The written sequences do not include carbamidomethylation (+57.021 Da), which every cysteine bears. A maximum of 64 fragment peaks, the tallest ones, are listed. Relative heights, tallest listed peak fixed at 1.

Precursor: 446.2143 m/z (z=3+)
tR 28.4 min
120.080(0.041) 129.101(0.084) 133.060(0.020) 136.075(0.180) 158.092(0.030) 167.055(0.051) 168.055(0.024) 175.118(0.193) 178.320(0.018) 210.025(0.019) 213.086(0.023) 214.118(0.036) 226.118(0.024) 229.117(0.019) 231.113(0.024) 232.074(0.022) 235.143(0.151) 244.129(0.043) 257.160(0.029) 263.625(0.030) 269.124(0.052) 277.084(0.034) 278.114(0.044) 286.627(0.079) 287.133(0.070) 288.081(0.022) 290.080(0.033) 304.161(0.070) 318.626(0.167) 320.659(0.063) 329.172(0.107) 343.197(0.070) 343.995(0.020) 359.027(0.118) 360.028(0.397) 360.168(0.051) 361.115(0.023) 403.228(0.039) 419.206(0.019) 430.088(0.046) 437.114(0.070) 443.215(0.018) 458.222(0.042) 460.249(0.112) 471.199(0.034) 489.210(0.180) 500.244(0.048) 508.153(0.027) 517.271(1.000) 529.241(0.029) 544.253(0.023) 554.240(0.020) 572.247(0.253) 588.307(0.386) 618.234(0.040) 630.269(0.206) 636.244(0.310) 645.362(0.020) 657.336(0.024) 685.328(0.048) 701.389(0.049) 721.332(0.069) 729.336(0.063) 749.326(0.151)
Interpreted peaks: 158.092 y_1-NH3, 175.118 y_1, 214.118 int(GGV), 229.117 int(VE), 232.074 int(AC), 277.084 int(EM[+15.9949]), 287.133 y_2-NH3, 290.080 int(CE), 304.161 y_2, 318.626 b_5²⁺, 360.168 b_3, 361.115 int(ACE), 403.228 y_3, 437.114 int(CEM[+15.9949]), 460.249 y_4, 471.199 b_4-H2O, 489.210 b_4, 500.244 y_5-NH3, 508.153 int(ACEM[+15.9949]), 517.271 y_5, 572.247 b_5-CH4SO, 588.307 y_6, 618.234 b_5-H2O, 636.244 b_5, 685.328 b_6-CH4SO, 701.389 y_7, 721.332 a_6, 749.326 b_6
Possible peptides: {"KACEM[+15.9949]IAGGVER": 0.99}
Intensity explained: 61%
Bonds covered: 9 of 11
From protein: H(2)/formate:CoB-CoM heterodisulfide,ferredoxin reductase subunit A (hdrA, Q6LWL2)
Observed mass: 1335.621 Da

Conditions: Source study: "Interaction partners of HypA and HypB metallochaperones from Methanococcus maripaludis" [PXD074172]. The sample material stems from Methanococcus maripaludis. Conditions of this sample: material: Strep-Tactin affinity-purified protein complexes. Proteolysis was carried out with trypsin. Recorded on Orbitrap Fusion Lumos.